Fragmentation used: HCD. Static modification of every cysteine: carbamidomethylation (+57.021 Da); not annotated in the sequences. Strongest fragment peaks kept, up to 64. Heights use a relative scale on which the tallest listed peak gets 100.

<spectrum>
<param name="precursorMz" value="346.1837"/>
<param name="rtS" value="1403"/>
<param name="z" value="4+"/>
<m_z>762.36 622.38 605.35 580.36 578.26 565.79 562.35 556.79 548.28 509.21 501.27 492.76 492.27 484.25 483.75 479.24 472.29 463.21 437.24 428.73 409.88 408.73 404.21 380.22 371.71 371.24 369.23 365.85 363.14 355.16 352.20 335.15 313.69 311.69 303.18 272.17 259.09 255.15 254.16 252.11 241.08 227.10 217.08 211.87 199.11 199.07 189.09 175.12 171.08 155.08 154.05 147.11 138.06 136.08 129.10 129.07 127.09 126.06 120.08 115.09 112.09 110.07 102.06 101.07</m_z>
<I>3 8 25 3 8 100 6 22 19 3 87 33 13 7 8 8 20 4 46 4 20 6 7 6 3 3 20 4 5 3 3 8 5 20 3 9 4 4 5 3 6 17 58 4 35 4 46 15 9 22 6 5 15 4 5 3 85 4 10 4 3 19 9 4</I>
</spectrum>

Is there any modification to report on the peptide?
Modified: yes (deamidation on Q4).

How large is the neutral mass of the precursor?
Result 1380.706 Da; calc: (m/z − 1.00728) × 4.

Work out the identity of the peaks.
175.12 (y1 +R) | 272.17 (y2 +P) | 369.23 (y3 +P) | 622.38 (y5 +PR) | 311.69 (y5²⁺) | 380.22 (y6²⁺ +H) | 408.73 (y7²⁺ +G) | 437.24 (y8²⁺ +G) | 501.27 (y9²⁺ +Q) | 565.79 (y10²⁺ +Q[Deamidated]) | 409.88 (y11³⁺ +P) | 155.08 (b2 +GP) | 254.16 (y2-H2O) | 255.15 (y2-NH3) | 352.20 (y3-NH3) | 605.35 (y5-NH3) | 303.18 (y5-NH3²⁺) | 371.71 (y6-NH3²⁺) | 428.73 (y8-NH3²⁺) | 492.76 (y9-NH3²⁺) | 127.09 (a2) | 199.11 (internal-PQ[Deamidated]-CO) | 227.10 (internal-PQ[Deamidated]) | 252.11 (internal-GGH) | 355.16 (internal-PQ[Deamidated]Q) | 101.07 (Q immonium) | 110.07 (H immonium) | 112.09 (R-NH3 immonium)

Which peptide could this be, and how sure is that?
1) GPPQ[Deamidated]QGGHPRPPR (prob. 95%)

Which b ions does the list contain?
b2.

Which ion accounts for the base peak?
Assignment for m/z 565.79: y10²⁺, i.e. the last 10 residues (QQGGHPRPPR), charge 2+.